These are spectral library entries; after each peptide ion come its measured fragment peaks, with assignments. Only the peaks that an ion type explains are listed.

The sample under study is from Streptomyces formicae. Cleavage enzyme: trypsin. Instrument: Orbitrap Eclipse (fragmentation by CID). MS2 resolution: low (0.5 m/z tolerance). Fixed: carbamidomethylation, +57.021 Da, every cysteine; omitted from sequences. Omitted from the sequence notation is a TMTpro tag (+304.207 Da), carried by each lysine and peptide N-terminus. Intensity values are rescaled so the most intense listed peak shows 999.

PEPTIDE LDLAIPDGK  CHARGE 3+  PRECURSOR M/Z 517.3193
```text
[359.19, 30] = b_4(2+)
[360.68, 999] = y_4(2+)
[415.83, 164] = b_5(2+)
[417.21, 23] = y_5(2+)
[418.29, 89] = b_1
[451.33, 24] = y_1
[508.36, 90] = y_2
[623.42, 23] = y_3
[717.43, 98] = b_4
[718.27, 13] = b_4+i
[720.48, 144] = y_4
[721.42, 37] = y_4+i
[830.57, 382] = b_5
[831.58, 127] = b_5+i
```
ID confidence: secure, 99%

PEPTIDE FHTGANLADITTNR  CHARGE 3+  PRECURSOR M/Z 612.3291
```text
[345.84, 155] = b_3(2+)
[409.72, 287] = b_5(2+)
[466.75, 906] = b_6(2+)
[491.25, 395] = y_4
[523.30, 999] = b_7(2+)
[558.76, 652] = b_8(2+)
[589.38, 422] = b_2
[604.46, 455] = y_5
[606.63, 925] = precursor-H2O(3+)
[692.54, 184] = y_13(2+)
[719.37, 831] = y_6
[790.43, 998] = y_7
[791.38, 647] = y_7+i
[831.14, 161] = b_13(2+)
[903.41, 160] = y_8
[904.49, 163] = a_6
[1017.52, 167] = y_9
```
ID confidence: secure, 99%

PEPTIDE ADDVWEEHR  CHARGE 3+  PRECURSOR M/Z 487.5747
```text
[159.05, 171] = W immonium
[175.11, 58] = y_1
[312.17, 168] = y_2
[378.64, 605] = y_5(2+)
[428.16, 441] = y_6(2+)
[441.16, 314] = y_3
[446.22, 101] = b_5(2+)
[473.20, 69] = b_2-H2O
[552.26, 69] = y_4-H2O
[570.23, 653] = y_4
[571.30, 124] = y_4+i
[606.28, 725] = b_3
[607.30, 127] = b_3+i
[643.97, 101] = b_8(2+)
[705.43, 999] = b_4
[706.39, 213] = b_4+i
[756.40, 459] = y_5
[757.25, 147] = y_5+i
[891.42, 101] = b_5
```
ID confidence: secure, 99%

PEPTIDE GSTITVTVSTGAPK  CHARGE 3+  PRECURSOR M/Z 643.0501
```text
[451.43, 36] = y_1
[523.36, 272] = b_8-H2O(2+)
[548.38, 999] = y_2
[549.36, 327] = y_2+i
[575.81, 65] = b_9(2+)
[617.29, 137] = b_10-H2O(2+)
[619.36, 82] = y_3
[654.84, 45] = b_11(2+)
[663.43, 25] = b_4
[676.46, 119] = y_4
[677.46, 62] = y_4+i
[690.40, 622] = b_12(2+)
[863.56, 33] = b_6
[864.55, 48] = y_6
[865.53, 16] = y_6+i
[1063.66, 24] = b_8
```
ID confidence: secure, 99%

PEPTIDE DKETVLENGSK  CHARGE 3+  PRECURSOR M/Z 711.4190
```text
[420.25, 140] = b_1
[451.30, 183] = y_1
[491.34, 105] = b_3(2+)
[538.39, 127] = y_2
[541.89, 155] = b_4(2+)
[577.36, 122] = y_3-H2O
[582.52, 127] = b_5-H2O(2+)
[591.38, 659] = b_5(2+)
[595.40, 340] = y_3
[596.29, 55] = y_3+i
[648.05, 999] = b_6(2+)
[692.44, 143] = y_4-NH3
[769.51, 438] = b_8(2+)
[797.92, 155] = b_9(2+)
[820.46, 75] = y_5-H2O
[838.49, 337] = y_5
[839.50, 52] = y_5+i
[841.41, 101] = b_10(2+)
[857.05, 198] = y_10(2+)
[951.54, 323] = y_6
[1050.60, 64] = y_7
[1151.68, 68] = y_8
[1181.61, 56] = b_5
```
ID confidence: secure, 99%

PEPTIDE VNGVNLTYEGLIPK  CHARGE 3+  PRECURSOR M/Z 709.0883
```text
[451.32, 38] = y_1
[547.39, 44] = a_3
[548.39, 960] = y_2
[549.35, 136] = y_2+i
[553.37, 26] = y_7-H2O(2+)
[639.00, 27] = b_9-H2O(2+)
[647.84, 22] = b_9(2+)
[661.47, 63] = y_3
[676.32, 124] = b_10(2+)
[732.90, 425] = b_11(2+)
[789.37, 999] = b_12(2+)
[1165.62, 10] = b_8
```
ID confidence: secure, 99%